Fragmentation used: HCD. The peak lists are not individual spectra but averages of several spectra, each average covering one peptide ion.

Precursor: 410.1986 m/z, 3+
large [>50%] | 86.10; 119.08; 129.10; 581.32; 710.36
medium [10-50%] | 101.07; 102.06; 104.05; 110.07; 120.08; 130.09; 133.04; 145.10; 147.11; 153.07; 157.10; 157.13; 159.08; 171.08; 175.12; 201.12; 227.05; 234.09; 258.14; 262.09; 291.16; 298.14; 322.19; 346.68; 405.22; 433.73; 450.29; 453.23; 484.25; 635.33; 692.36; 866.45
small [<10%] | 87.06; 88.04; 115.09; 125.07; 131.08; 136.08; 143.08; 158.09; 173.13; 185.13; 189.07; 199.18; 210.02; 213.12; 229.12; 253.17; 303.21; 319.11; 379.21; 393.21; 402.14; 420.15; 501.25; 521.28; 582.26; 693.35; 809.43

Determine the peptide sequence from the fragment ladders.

The precursor m/z of 410.1986 at charge 3+ translates to a neutral mass of 1227.574 Da.

y series, C-terminal end first, starting from the mass of water plus a proton (19.018):
y1 147.11: +128.09 = K
y2 303.21: +156.10 = R
y4 581.32: +278.11 = possibly D + Y, or F + M
y5 710.36: +129.04 = E
y6 809.43: +99.07 = V
y7 866.45: +57.02 = G
The gap from the last y ion to the whole peptide (MH+) is 362.13, which corresponds to an unresolved gap

With a proton (1.007) as the starting point, the b ladder from the N-terminus reads:
b2 262.09: +261.08 = possibly M(+15.99) + N
b4 420.15: +158.06 = possibly A + S, or G + T

Joining the ladders at b 262.09 and y 866.45: 101.05 = T

Reading, N- to C-terminus: [gap 261.08]TGVE[gap 278.11]RK (unresolved stretches are given as masses).

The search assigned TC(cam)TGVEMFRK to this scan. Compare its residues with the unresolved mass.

261.08: TC(cam), 261.078 by calculation
278.11: MF, 278.109 by calculation
Whole peptide: calculated 1227.574 Da, measured 1227.574.

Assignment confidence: confident
Peak annotations:
* 102.06 = Imm-E
* 104.05 = Imm-M
* 120.08 = Imm-F
* 129.10 = y1-H2O
* 130.09 = y1-NH3
* 133.04 = Imm-C(cam)
* 147.11 = y1
* 234.09 = a2
* 258.14 = internal TGV
* 262.09 = b2
* 291.16 = y4++
* 303.21 = y2
* 319.11 = internal C(cam)TG
* 346.68 = y5-H2O++
* 402.14 = b4-H2O
* 405.22 = y6++
* 420.15 = b4
* 433.73 = y7++
* 484.25 = y8++
* 581.32 = y4
* 692.36 = y5-H2O
* 693.35 = y5-H2O isotope
* 710.36 = y5
* 809.43 = y6
* 866.45 = y7